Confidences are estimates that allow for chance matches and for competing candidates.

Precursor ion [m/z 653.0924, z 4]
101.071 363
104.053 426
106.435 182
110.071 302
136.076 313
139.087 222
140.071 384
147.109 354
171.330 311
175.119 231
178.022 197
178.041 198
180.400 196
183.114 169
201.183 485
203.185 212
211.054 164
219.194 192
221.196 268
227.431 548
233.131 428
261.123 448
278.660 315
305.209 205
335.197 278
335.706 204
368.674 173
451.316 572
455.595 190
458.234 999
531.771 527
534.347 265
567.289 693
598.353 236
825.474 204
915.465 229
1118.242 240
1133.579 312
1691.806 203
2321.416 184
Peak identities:
ion	m/z
y1+	451.316
y2+	598.353
y4+	825.474
b2++	278.660
b3++	335.197
b5+	915.465
b5++	458.234
b6++	531.771
b7+	1133.579
b7++	567.289
int. PY	261.123
immonium Q	101.071
immonium M	104.053
immonium H	110.071
immonium Y	136.076
intact tag	305.209
Matches:
1. (itraq8)-HNIMDFAMPYFIQVM(ox)K(itraq8), high
Modified residues: an iTRAQ 8-plex tag on the N-terminus, oxidation on M15 and an iTRAQ 8-plex tag on K16; Matched intensity: 51%; Cleavages seen: 8 of 15; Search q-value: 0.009; From protein: Clathrin heavy chain (CLTC, A0A452G538); Organism: Capra hircus; Order taken from the database: H1-N2, M4-D5, M8-I12, Q13-V14

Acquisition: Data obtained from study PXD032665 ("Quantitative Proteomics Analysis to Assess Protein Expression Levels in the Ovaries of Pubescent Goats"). The origin of the sample is Capra hircus. Conditions of this sample: strain: Anhui white goat; material: ovary; itraq mix: prepubertal and pubertal ovaries. The peptides come from proteins digested with trypsin. Spectra from Q Exactive HF.